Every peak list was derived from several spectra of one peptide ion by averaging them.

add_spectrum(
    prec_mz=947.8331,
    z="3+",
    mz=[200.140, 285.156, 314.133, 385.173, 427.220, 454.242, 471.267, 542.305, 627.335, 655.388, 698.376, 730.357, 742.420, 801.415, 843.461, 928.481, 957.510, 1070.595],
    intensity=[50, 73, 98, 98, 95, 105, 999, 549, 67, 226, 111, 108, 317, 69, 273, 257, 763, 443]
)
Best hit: APTDLSLMVLGN(+0.98)MVTNLINTSIAPAQR
Reliability: about even, 50%
Competing matches: APTDLSLMVLGNMVTN(+0.98)LINTSIAPAQR [less likely, 35%]
Localization is not certain.
From protein: UPF0352 protein YejL (yejL, P0AD24)
Location: 28-54
Assignments (top candidate):
mz,ion
314.133,internal PTD
385.173,b4
427.220,internal PTDL
454.242,y4-NH3
471.267,y4
542.305,y5
627.335,internal PTDLSL
655.388,y6
698.376,b7
742.420,y7
843.461,y8
928.481,b9
957.510,y9
1070.595,y10

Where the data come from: The sample was obtained from Escherichia coli. The fragments were produced by HCD.